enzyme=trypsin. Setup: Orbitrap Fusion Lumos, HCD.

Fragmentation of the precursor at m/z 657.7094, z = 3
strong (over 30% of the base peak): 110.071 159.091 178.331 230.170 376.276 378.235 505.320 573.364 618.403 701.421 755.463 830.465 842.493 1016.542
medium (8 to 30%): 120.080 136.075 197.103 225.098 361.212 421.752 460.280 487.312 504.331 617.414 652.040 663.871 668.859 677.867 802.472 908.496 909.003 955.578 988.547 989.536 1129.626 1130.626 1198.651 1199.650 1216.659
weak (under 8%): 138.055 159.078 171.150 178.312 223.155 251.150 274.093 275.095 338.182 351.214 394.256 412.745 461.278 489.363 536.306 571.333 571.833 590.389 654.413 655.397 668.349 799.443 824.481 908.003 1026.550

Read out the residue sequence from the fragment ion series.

The neutral mass calculated from the precursor m/z 657.7094 and charge 3+ is 1970.106 Da.

y series, C-terminal residue first, counted from water plus a proton (19.018):
y1 376.276: +357.258 = K(+229.16)
y2 505.320: +129.044 = E
y3 618.403: +113.083 = L/I
y4 755.463: +137.060 = H
y5 842.493: +87.030 = S
y6 955.578: +113.085 = L/I
Spacing between the final y ion and MH+: 1015.54 = unidentified residues

From a start of one proton (1.007), the b ions read from the N-terminal end:
b1 361.212: +360.205 = M with the terminal +229.16
b2 460.280: +99.068 = V
b3 573.364: +113.084 = L/I
b4 701.421: +128.057 = Q
b5 830.465: +129.044 = E
b6 1016.542: +186.077 = W
b7 1129.626: +113.084 = L/I
b8 1216.659: +87.033 = S

matched_peptide = (tmt)-MVLQEWLSHLEK(tmt); calculated_mass = 1970.106 Da. The mass differences alone cannot distinguish L from I.

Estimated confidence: 0.99
What each peak is: imm(H) 110.071; imm(W) 159.091; SH-CO internal 197.103; HL-CO internal 223.155; SH internal 225.098; tag ion 230.170; HL internal 251.150; LSH internal 338.182; b1 361.212; y1 376.276; y4(2+) 378.235; y5-H2O(2+) 412.745; y5(2+) 421.752; b2 460.280; y2-H2O 487.312; y2 505.320; y7(2+) 571.333; y7(2+) isotope 571.833; b3 573.364; y3 618.403; p-NH3(3+) 652.040; b4 701.421; y4 755.463; a5 802.472; y5-H2O 824.481; b5 830.465; y5 842.493; y6 955.578; a6 988.547; b6 1016.542; b7 1129.626; b7 isotope 1130.626; b8-H2O 1198.651; b8-H2O isotope 1199.650; b8 1216.659